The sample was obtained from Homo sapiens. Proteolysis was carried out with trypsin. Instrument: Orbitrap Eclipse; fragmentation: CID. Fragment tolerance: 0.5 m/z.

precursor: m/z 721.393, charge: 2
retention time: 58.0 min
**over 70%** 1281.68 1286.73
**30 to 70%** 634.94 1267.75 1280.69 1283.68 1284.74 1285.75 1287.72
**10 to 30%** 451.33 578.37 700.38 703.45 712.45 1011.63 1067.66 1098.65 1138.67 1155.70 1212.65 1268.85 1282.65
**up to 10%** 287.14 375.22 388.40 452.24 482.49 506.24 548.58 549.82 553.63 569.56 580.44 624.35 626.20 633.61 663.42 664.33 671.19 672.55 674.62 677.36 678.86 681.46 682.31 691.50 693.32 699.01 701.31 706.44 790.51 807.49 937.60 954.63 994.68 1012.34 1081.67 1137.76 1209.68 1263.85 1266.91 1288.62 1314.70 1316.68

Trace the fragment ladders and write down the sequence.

Precursor m/z 721.393, charge 2+, neutral mass 1440.771 Da.

Stepping through the y ions from the C-terminus, beginning from water plus a proton (19.018):
y? 375.22: +356.20 = residues left unassigned
y? 807.49: +432.27 = K(+304.21)
y? 954.63: +147.14 = F
y? 1011.63: +57.00 = G
y? 1098.65: +87.02 = S
y? 1155.70: +57.05 = G
From the last y ion to the whole peptide (MH+): 286.08 = residues left unassigned

The b series is read from the N-terminus and starts from a proton (1.007):
b? 1067.66: +1066.65 = residues left unassigned
b? 1138.67: +71.01 = A
b? 1267.75: +129.08 = E
MH+ minus water minus the last b ion: 156.02 = R

Sequence with mass gaps: <gap 286.08>GSGFK(+304.21)AER.

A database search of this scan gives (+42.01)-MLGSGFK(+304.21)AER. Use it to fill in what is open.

286.08: (+42.01)-ML, 286.135 by calculation
Its calculated mass is 1440.772 Da, and the precursor gives 1440.771.

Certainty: 0.99
Marked peaks: 375.22 = y3, 549.82 = y7²⁺, 578.37 = y8²⁺, 634.94 = y9²⁺, 712.45 = precursor-H2O²⁺, 790.51 = y4-NH3, 807.49 = y4, 937.60 = y5-NH3, 954.63 = y5, 994.68 = y6-NH3, 1011.63 = y6, 1067.66 = b7, 1081.67 = y7-NH3, 1098.65 = y7, 1137.76 = y8-H2O, 1138.67 = b8, 1155.70 = y8, 1267.75 = b9